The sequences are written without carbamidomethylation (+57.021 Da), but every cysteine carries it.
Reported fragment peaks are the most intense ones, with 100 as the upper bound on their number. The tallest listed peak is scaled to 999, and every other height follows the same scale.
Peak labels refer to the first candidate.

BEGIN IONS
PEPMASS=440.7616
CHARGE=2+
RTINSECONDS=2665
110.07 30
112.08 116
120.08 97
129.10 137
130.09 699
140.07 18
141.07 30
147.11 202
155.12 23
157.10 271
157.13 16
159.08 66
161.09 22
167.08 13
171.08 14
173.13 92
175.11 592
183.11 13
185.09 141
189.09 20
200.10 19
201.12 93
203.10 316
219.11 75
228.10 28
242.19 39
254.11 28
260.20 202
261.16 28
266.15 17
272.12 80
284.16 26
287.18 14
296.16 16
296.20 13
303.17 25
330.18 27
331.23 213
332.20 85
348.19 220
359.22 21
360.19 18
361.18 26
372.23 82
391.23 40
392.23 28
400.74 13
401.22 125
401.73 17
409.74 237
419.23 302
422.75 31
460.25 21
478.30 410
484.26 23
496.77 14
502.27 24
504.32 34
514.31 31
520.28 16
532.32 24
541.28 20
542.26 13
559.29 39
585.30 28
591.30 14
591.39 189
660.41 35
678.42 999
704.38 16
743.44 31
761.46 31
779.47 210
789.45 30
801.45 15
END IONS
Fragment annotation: 147.11 y1, 260.20 y2, 331.23 y3, 478.30 y4, 591.39 y5, 296.20 y5++, 678.42 y6, 779.47 y7, 203.10 b2, 129.10 y1-H2O, 130.09 y1-NH3, 242.19 y2-H2O, 660.41 y6-H2O, 761.46 y7-H2O, 185.09 b2-H2O, 272.12 b3-H2O, 175.11 a2, 161.09 int TS-CO, 171.08 int TS-H2O, 173.13 int SI-CO, 183.11 int SI-H2O, 189.09 int TS, 201.12 int SI, 219.11 int FA, 261.16 int IF, 330.18 int SIF-H2O, 332.20 int IFA, 348.19 int SIF, 419.23 int SIFA, 120.08 F immonium
First choice: TTSIFALK 99%
PTMs: none; Theoretical neutral mass: 879.5066 Da; Precursor mass error: +2.4 ppm; Intensity explained: 76%; Cleavages seen: 7 of 7; Protein: Cyclin-dependent kinase 16 (CDK16, Q00536); Residues: 459-466; Species: Homo sapiens; Stretches of unproven order: none

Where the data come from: Species sampled: Homo sapiens. The method of fragmentation was HCD.